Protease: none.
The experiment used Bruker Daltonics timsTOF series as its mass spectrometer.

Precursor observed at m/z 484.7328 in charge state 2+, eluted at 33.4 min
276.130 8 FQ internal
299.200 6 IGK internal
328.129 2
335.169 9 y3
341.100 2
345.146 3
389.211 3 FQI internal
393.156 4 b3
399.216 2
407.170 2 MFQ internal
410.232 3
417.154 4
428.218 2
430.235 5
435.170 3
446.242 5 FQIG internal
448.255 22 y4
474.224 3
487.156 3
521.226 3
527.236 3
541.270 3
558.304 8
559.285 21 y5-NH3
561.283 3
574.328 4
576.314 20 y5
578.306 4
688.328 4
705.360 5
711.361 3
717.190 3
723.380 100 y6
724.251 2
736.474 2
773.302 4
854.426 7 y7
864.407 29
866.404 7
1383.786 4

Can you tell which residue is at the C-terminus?
Methionine, M.

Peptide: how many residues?
The peptide is 8 residues long.

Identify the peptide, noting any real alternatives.
NMFQIGKM, near certain

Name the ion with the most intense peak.
m/z 723.380: y6, the last 6 residues (FQIGKM), charge 1+.

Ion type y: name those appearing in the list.
y3, y4, y5, y6 and y7.

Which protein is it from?
Activated RNA polymerase II transcriptional coactivator p15 (SUB1, P53999), residues 62 to 69.